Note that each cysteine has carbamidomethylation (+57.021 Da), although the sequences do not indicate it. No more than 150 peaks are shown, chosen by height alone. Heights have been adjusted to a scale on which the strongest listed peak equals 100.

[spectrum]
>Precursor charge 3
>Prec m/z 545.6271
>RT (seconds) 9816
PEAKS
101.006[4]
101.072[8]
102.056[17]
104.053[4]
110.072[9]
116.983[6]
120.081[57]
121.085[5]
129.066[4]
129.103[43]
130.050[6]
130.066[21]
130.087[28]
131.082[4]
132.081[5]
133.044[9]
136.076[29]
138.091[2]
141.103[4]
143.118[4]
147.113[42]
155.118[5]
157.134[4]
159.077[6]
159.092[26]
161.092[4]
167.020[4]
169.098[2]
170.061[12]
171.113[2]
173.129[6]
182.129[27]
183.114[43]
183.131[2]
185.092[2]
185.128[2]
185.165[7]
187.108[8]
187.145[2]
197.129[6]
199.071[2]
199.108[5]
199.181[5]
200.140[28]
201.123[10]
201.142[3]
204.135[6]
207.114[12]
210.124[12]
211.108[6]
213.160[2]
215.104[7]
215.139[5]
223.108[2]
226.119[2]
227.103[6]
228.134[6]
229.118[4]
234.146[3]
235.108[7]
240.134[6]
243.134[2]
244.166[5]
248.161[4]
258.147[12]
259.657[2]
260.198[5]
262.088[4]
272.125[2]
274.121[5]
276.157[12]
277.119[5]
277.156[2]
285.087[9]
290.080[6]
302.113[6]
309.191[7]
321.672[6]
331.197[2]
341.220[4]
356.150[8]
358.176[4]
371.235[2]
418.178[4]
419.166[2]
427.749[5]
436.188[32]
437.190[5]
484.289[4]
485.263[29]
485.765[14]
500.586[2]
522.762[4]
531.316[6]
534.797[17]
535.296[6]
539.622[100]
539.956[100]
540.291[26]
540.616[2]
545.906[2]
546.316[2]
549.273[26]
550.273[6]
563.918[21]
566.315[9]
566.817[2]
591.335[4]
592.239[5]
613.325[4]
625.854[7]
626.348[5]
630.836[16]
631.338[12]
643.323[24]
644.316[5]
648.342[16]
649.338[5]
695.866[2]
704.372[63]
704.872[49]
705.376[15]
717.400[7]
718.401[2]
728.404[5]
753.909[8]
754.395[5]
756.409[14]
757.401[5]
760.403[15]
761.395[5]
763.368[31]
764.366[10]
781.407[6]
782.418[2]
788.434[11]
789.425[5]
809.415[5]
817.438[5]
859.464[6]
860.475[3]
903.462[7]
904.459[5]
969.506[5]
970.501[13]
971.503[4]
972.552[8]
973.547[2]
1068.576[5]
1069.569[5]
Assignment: QVFERLVDVICEK, probability 0.99
Molecular formula: C72H119N19O22S | Mass error: +5.9 ppm | Cleavages seen: 10 of 12 | Protein: Ras-related protein Rab-3D (RAB3D, O95716) | Residues: 174-186 | Taxon: Homo sapiens | Observed mass: 1633.859 Da | Stretches of unproven order: R5-V7
Annotation: a1 = 101.072, immonium E = 102.056, immonium F = 120.081, immonium F isotope = 121.085, y1-H2O = 129.103, y1-NH3 = 130.087, immonium C(cam) = 133.044, y1 = 147.113, internal LV-CO = 185.165, internal VD-CO = 187.108, a2 = 200.140, a2 isotope = 201.142, b2-H2O = 210.124, b2-NH3 = 211.108, internal LV = 213.160, internal VD = 215.104, b2 = 228.134, y2-H2O = 258.147, internal CE-CO = 262.088, internal IC = 274.121, y2 = 276.157, internal FE = 277.119, internal CE = 290.080, b5-H2O++ = 321.672, b3-NH3 = 358.176, y3-H2O = 418.178, y3-NH3 = 419.166, b7-H2O++ = 427.749, y3 = 436.188, y3 isotope = 437.190, internal RLVD = 484.289, b8-H2O++ = 485.263, b8-H2O++ isotope = 485.765, b9-H2O++ = 534.797, b9-H2O++ isotope = 535.296, p-H2O+++ = 539.622, p-H2O+++ isotope = 539.956, p-H2O+++ 2nd isotope = 540.291, y4 = 549.273, y4 isotope = 550.273, y9++ = 566.315, y9++ isotope = 566.817, b10-H2O++ = 591.335, y10++ = 630.836, y10++ isotope = 631.338, b5-NH3 = 643.323, y5 = 648.342, y11++ = 704.372, y11++ isotope = 704.872, y11++ 2nd isotope = 705.376, y12++ = 753.909, b6-NH3 = 756.409, y6 = 763.368, y6 isotope = 764.366, b8-NH3 = 970.501, b8-NH3 isotope = 971.503

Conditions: Organism of origin: Homo sapiens. Enzyme used for proteolysis: trypsin. Peptides were fragmented with HCD.